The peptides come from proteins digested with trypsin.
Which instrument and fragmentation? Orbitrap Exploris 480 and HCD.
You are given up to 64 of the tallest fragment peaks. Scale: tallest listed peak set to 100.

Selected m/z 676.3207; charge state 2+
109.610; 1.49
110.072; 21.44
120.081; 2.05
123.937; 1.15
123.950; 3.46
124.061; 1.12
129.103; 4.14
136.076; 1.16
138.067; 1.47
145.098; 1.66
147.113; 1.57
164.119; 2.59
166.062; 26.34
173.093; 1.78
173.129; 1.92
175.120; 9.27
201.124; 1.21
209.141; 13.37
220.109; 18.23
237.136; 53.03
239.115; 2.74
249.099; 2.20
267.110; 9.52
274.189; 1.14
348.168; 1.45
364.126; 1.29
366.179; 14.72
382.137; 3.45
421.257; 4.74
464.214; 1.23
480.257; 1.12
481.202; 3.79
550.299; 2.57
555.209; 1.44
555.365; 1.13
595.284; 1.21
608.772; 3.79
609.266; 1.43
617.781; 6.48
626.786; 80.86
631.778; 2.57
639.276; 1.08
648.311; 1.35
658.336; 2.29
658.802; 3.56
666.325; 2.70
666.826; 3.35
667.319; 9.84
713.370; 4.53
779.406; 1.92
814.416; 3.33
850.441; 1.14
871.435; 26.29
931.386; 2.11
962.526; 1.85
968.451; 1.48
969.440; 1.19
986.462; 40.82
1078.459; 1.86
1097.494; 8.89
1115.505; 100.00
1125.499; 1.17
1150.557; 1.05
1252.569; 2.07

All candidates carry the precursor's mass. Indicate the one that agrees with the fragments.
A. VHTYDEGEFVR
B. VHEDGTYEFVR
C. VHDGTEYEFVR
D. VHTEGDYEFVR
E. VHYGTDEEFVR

Result: B, VHEDGTYEFVR.

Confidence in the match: secure
Fragment assignments:
immonium H 110.072
immonium F 120.081
immonium Y 136.076
y1 175.120
a2 209.141
b2 237.136
int. HE-28 239.115
int. HE-18 249.099
int. HE 267.110
y2 274.189
b3-18 348.168
int. HED-18 364.126
b3 366.179
int. HED 382.137
y3 421.257
b4 481.202
y4 550.299
y10-18^2+ 617.781
y10^2+ 626.786
b6 639.276
prec-18^2+ 667.319
y5 713.370
y6 814.416
y7 871.435
b8 931.386
y8-18 968.451
y8-17 969.440
y8 986.462
b9 1078.459
y9-18 1097.494
y9 1115.505
y10 1252.569
Looks chimeric with: QGGSGNAIADYAAR/2 at m/z 675.83, with y4 480.257, y5 595.284, y6 666.325, y7 779.406, y8 850.441